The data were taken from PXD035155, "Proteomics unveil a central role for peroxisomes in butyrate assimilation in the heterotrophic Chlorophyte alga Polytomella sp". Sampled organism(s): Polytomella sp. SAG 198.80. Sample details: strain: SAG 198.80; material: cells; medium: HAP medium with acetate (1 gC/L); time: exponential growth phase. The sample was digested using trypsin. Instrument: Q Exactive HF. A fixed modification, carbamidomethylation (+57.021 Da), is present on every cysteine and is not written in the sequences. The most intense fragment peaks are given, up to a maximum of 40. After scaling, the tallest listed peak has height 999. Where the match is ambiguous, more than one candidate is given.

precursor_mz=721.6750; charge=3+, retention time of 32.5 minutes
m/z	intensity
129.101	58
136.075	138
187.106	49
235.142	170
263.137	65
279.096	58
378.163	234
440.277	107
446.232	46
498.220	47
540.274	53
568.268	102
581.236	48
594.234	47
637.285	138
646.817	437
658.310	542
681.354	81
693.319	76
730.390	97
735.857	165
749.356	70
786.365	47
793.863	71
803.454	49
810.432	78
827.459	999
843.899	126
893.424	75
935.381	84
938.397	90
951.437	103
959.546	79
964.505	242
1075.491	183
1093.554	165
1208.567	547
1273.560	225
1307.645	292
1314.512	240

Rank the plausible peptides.
VYDVTDYVDEHPGGENILK [near certain]

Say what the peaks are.
129.101 -> y_1-H2O, 136.075 -> imm. Y, 235.142 -> a_2, 263.137 -> b_2, 279.096 -> internal YD, 378.163 -> b_3, 568.268 -> internal PGGENI, 693.319 -> b_6, 730.390 -> y_7, 735.857 -> y_13++, 810.432 -> y_8-NH3, 827.459 -> y_8, 843.899 -> y_15++, 893.424 -> y_16++, 964.505 -> y_9, 1093.554 -> y_10, 1208.567 -> y_11, 1307.645 -> y_12

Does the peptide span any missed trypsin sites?
Missed sites: 0.

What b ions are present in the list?
b2, b3 and b6.

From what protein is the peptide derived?
Cytochrome b5 heme-binding domain-containing protein (PPAR00522_LOCUS14506, A0A7S0VCC7, Polytomella parva), residues 79 to 97.

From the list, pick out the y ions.
y7, y8, y9, y10, y11, y12, y13, y15 and y16.